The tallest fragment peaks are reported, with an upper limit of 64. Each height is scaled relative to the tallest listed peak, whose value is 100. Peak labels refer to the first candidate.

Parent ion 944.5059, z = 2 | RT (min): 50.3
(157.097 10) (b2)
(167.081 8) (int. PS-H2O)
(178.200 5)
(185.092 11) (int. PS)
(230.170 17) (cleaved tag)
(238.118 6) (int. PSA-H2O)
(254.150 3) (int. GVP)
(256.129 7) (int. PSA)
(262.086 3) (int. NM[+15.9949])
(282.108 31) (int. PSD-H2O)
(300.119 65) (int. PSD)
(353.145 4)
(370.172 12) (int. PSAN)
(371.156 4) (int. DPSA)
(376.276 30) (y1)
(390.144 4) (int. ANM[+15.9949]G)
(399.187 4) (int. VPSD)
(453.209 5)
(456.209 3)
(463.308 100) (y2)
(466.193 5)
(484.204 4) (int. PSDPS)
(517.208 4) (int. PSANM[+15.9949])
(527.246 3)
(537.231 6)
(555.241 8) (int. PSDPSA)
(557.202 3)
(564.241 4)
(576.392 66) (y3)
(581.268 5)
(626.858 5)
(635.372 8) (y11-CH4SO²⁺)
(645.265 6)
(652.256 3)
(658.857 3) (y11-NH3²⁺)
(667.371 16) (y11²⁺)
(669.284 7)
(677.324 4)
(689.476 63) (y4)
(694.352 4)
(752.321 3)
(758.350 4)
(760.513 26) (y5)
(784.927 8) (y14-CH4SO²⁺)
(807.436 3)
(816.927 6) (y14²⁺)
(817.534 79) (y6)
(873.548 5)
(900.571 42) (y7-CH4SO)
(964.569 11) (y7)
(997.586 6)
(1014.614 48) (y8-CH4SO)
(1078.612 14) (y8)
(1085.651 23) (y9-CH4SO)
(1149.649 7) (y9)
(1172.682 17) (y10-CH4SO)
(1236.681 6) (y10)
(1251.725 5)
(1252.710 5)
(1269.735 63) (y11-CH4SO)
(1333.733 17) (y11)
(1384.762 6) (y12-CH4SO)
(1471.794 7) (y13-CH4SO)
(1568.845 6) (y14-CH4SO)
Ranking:
1. VGVPSDPSANM[+15.9949]GALISK[+229.1629] | confident, 99%
Calculated mass: 1886.9975 Da
Precursor error: -0.1 ppm
Matched intensity: 89%
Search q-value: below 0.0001
Source protein: 2-aminomuconic semialdehyde dehydrogenase (Aldh8a1, Q8BH00)
Location: 316-332
Species: Mus musculus
Observed mass: 1886.997 Da
Order taken from the database: V1-G2, P4-D6

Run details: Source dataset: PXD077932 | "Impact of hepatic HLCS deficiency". The sample was obtained from Mus musculus. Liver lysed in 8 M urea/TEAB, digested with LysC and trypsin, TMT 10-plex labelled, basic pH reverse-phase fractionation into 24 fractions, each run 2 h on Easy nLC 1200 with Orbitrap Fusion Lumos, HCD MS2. Sample details: run type: fraction series; material: liver; genotype: Hlcs floxed; time: 24 h fasted; tmt mix: eGFP-injected control and iCre-injected Hlcs liver knockout; fraction: 16. Digestion protease: trypsin. Instrument and fragmentation method: Orbitrap Fusion Lumos, HCD.